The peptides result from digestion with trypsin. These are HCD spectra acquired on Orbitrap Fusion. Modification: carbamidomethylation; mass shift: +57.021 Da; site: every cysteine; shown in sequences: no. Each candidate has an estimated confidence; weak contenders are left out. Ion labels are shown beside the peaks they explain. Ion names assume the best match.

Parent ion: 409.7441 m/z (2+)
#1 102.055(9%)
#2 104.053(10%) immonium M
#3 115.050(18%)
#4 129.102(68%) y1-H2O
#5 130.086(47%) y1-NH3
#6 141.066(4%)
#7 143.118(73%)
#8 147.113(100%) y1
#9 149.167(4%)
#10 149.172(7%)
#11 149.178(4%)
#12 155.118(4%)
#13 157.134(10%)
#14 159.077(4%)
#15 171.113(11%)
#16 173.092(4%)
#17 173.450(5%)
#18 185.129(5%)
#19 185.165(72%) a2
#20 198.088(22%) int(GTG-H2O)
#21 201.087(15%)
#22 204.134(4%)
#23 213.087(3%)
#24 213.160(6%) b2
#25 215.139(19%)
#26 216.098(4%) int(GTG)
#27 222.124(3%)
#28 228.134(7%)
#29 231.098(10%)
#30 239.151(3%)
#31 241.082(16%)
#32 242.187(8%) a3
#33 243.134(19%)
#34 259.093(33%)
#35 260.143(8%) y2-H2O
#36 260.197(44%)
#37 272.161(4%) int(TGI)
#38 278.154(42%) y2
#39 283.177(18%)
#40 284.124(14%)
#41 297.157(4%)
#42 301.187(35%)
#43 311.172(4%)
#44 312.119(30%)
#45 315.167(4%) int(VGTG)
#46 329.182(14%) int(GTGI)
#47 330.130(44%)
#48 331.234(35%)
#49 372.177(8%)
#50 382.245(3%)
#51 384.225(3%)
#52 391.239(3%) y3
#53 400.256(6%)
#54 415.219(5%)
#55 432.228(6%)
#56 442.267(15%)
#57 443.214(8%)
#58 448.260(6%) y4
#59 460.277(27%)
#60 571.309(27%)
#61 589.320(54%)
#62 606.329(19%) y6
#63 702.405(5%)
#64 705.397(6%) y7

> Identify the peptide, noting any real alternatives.
#1 LVGTGIMK: confident

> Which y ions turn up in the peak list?
y1, y2, y3, y4, y6 and y7.

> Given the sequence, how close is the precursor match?
Calculated m/z 409.7439 implies an error of +0.6 ppm.

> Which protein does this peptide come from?
MORN repeat protein (HMPREF0397_1393, D5RDV8), residues 244 to 251.